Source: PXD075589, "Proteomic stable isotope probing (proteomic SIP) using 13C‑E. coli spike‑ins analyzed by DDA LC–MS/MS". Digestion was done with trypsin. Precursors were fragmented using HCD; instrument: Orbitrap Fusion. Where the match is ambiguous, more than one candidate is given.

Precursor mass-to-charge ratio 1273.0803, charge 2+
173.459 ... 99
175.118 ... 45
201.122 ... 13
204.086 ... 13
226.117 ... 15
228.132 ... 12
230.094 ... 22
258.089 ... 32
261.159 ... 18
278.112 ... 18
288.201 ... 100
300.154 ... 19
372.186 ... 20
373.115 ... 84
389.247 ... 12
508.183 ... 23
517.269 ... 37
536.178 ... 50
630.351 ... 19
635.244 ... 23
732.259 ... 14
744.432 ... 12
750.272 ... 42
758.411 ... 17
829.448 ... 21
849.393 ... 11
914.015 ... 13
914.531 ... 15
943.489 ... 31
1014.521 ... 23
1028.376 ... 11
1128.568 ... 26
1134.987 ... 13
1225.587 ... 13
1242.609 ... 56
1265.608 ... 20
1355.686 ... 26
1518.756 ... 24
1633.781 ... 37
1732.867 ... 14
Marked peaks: 175.118: y1, 228.132: internal-IN, 230.094: internal-PC[Carbamidomethyl]-CO, 258.089: internal-PC[Carbamidomethyl], 278.112: b2, 288.201: y2, 373.115: internal-PC[Carbamidomethyl]D, 517.269: y4, 536.178: internal-PC[Carbamidomethyl]DY, 630.351: y5, 635.244: internal-PC[Carbamidomethyl]DYV, 750.272: internal-PC[Carbamidomethyl]DYVD, 758.411: y6, 829.448: y7, 943.489: y8, 1014.521: y9, 1128.568: y10, 1225.587: y11-NH3, 1242.609: y11, 1355.686: y12, 1518.756: y13, 1633.781: y14
Hits:
* YNPC[Carbamidomethyl]DYVDYINNANAQINDLR (confidence 99%)
Modifications: carbamidomethylation on C4; Molecular formula: C109H161N31O38S; Calculated mass: 2544.1340 Da; Mass error: +4.8 ppm; Matched intensity: 68%; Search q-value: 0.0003